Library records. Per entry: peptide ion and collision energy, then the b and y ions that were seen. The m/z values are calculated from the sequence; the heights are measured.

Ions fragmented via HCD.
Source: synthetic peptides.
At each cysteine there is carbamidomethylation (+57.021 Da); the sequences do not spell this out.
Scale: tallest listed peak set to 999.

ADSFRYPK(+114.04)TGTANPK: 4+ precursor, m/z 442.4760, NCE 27
147.113 <180> (y1)
187.071 <490> (b2)
244.166 <519> (y2)
274.103 <40> (b3)
344.685 <30> (y7^2+)
358.208 <150> (y3)
429.246 <340> (y4)
514.280 <430> (y9^2+)
527.611 <170> (y13^3+)
530.293 <360> (y5)
540.267 <50> (b8^2+)
540.930 <180> (b14^3+)
565.953 <110> (y14^3+)
577.273 <80> (b5)
587.315 <999> (y6)
595.812 <80> (y10^2+)
669.826 <40> (b11^2+)
673.862 <270> (y11^2+)
688.362 <989> (y7)
740.336 <90> (b6)
747.397 <310> (y12^2+)
930.500 <40> (y8)

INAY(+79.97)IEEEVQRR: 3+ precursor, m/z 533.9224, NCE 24
228.134 <120> (b2)
299.171 <20> (b3)
344.198 <10> (y5^2+)
408.720 <30> (y6^2+)
473.241 <30> (y7^2+)
529.783 <100> (y8^2+)
651.298 <180> (y9^2+)
686.816 <999> (y10^2+)
743.838 <959> (y11^2+)

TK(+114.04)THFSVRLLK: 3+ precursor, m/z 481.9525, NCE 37
147.113 <260> (y1)
187.144 <20> (y3^2+)
260.197 <50> (y2)
291.653 <20> (b4^2+)
344.193 <80> (b2)
358.245 <30> (y6^2+)
365.188 <20> (b5^2+)
373.281 <40> (y3)
431.779 <90> (y7^2+)
445.241 <50> (b3)
500.309 <420> (y8^2+)
529.382 <80> (y4)
536.288 <100> (b8^2+)
550.832 <519> (y9^2+)
582.299 <80> (b4)
592.830 <40> (b9^2+)
628.450 <150> (y5)
649.372 <20> (b10^2+)
671.901 <70> (y10^2+)
715.482 <789> (y6)
729.368 <30> (b5)
862.551 <999> (y7)
999.610 <170> (y8)
1100.657 <140> (y9)

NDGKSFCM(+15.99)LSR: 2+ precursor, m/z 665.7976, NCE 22
175.119 <60> (y1)
230.077 <120> (b2)
262.151 <50> (y2)
287.099 <60> (b3)
375.235 <30> (y3)
415.194 <160> (b4)
502.226 <80> (b5)
522.270 <40> (y4)
522.752 <90> (y8^2+)
551.263 <999> (y9^2+)
608.776 <140> (y10^2+)
649.294 <50> (b6)
682.301 <130> (y5)
829.370 <160> (y6)
916.402 <599> (y7)
1044.496 <30> (y8)
1069.444 <20> (b9)
1101.518 <40> (y9)

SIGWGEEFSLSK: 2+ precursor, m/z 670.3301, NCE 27
147.113 <30> (y1)
201.123 <430> (b2)
234.145 <100> (y2)
258.145 <170> (b3)
347.229 <40> (y3)
434.261 <100> (y4)
444.224 <70> (b4)
501.246 <20> (b5)
541.761 <80> (y9^2+)
570.272 <80> (y10^2+)
581.329 <100> (y5)
626.814 <30> (y11^2+)
710.372 <120> (y6)
839.415 <100> (y7)
896.436 <939> (y8)
906.399 <20> (b8)
1082.515 <140> (y9)
1139.537 <999> (y10)

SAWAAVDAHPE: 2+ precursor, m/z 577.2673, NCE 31
148.060 <60> (y1)
159.076 <160> (b2)
245.113 <280> (y2)
345.156 <509> (b3)
382.172 <160> (y3)
416.193 <310> (b4)
453.209 <230> (y4)
487.230 <120> (b5)
498.233 <140> (y9^2+)
568.236 <260> (y5)
586.298 <20> (b6)
667.305 <460> (y6)
738.342 <999> (y7)
809.379 <909> (y8)
995.458 <140> (y9)

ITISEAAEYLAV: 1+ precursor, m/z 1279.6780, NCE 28
189.123 <27> (y2)
215.139 <80> (b2)
415.255 <53> (b4)
465.271 <53> (y4)
544.298 <160> (b5)
615.335 <346> (b6)
686.372 <440> (b7)
815.415 <959> (b8)
978.478 <999> (b9)
1091.562 <293> (b10)

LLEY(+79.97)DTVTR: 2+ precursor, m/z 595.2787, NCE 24
175.119 <40> (y1)
227.175 <470> (b2)
276.167 <100> (y2)
356.218 <80> (b3)
375.235 <50> (y3)
476.283 <80> (y4)
482.195 <330> (y7^2+)
538.737 <699> (y8^2+)
591.310 <90> (y5)
599.248 <40> (b4)
714.275 <30> (b5)
815.322 <30> (b6)
834.339 <310> (y6)
914.391 <10> (b7)
963.382 <999> (y7)
1076.466 <90> (y8)

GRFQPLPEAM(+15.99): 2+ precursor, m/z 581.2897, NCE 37
166.053 <999> (y1)
214.130 <110> (b2)
237.090 <859> (y2)
293.658 <140> (b5^2+)
350.200 <40> (b6^2+)
361.198 <140> (b3)
366.133 <30> (y3)
398.727 <20> (b7^2+)
463.186 <759> (y4)
489.257 <659> (b4)
576.270 <30> (y5)
586.310 <180> (b5)
673.323 <30> (y6)
699.394 <969> (b6)
796.446 <30> (b7)
925.489 <619> (b8)
996.526 <120> (b9)

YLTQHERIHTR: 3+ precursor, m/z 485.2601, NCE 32
175.119 <40> (y1)
277.155 <50> (b2)
341.709 <20> (y5^2+)
406.230 <30> (y6^2+)
413.226 <10> (y3)
474.760 <100> (y7^2+)
526.310 <10> (y4)
538.789 <110> (y8^2+)
589.313 <999> (y9^2+)
589.807 <480> (b9^2+)
645.855 <320> (y10^2+)